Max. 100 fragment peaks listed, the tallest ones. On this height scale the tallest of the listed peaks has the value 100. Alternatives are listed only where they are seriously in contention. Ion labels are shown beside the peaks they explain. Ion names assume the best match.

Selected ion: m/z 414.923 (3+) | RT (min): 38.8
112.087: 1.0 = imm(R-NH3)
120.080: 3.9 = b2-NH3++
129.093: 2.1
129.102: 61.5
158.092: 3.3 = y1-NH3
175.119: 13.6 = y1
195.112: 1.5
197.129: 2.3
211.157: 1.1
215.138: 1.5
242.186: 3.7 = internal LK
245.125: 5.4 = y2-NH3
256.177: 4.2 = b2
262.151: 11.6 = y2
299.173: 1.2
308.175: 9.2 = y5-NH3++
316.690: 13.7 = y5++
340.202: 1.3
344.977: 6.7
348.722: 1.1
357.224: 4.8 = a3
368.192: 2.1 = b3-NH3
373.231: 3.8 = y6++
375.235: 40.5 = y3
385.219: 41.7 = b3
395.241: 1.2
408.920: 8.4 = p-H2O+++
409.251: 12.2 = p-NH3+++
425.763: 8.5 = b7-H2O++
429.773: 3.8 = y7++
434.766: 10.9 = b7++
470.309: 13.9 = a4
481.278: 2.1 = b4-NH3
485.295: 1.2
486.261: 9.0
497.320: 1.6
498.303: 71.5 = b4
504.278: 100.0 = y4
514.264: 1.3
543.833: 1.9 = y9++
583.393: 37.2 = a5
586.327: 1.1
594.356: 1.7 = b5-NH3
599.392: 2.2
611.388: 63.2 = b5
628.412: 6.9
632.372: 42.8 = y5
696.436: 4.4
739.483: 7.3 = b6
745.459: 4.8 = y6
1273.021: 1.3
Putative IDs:
1) RVELLKELSR [almost certain]
PTMs: none; Theoretical neutral mass: 1241.7456 Da; Bond coverage: 9 of 9; Protein match: DNA replication licensing factor MCM4 (MCM4, P33991); Species: Homo sapiens; Order not shown by the fragments: none

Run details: Derived from Homo sapiens. Protease for the digest: trypsin. The spectra were recorded with HCD fragmentation.